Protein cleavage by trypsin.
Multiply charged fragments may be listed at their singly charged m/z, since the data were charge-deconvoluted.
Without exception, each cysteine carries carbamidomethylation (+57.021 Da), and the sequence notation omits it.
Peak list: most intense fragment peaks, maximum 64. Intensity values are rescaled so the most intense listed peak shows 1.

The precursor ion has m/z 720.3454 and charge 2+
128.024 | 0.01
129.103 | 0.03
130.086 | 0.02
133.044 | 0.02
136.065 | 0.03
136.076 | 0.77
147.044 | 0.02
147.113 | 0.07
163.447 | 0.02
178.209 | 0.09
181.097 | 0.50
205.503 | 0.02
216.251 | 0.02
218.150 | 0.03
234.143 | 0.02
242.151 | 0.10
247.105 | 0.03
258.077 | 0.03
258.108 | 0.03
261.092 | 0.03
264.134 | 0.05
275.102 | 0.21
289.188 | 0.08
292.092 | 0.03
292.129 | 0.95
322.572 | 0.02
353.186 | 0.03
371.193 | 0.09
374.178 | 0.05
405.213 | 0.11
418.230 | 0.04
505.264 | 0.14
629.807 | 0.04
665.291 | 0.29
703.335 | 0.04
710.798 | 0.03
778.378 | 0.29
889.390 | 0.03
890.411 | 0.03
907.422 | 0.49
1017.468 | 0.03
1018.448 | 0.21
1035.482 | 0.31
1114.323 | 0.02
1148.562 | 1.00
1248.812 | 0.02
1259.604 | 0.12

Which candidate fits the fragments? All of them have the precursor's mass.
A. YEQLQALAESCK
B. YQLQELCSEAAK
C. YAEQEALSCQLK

Answer: B
Number of matched b and y ions: 2 for A, 12 for B and 1 for C.

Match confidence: 0.99
Ions assigned:
- 1148.562: y10
- 292.129: b2
- 136.076: Y immonium
- 907.422: y8
- 1035.482: y9
- 778.378: y7
- 665.291: y6
- 1018.448: y9-NH3
- 275.102: b2-NH3
- 505.264: y5
- 1259.604: y11-NH3
- 405.213: b3
- 242.151: internal QL
- 371.193: internal LQE
- 289.188: y3
- 147.113: y1
- 264.134: a2
- 418.230: y4
- 629.807: y11-H2O++
- 1017.468: y9-H2O
- 258.108: internal QE
- 129.103: y1-H2O
- 218.150: y2
- 130.086: y1-NH3
- 133.044: C(cam) immonium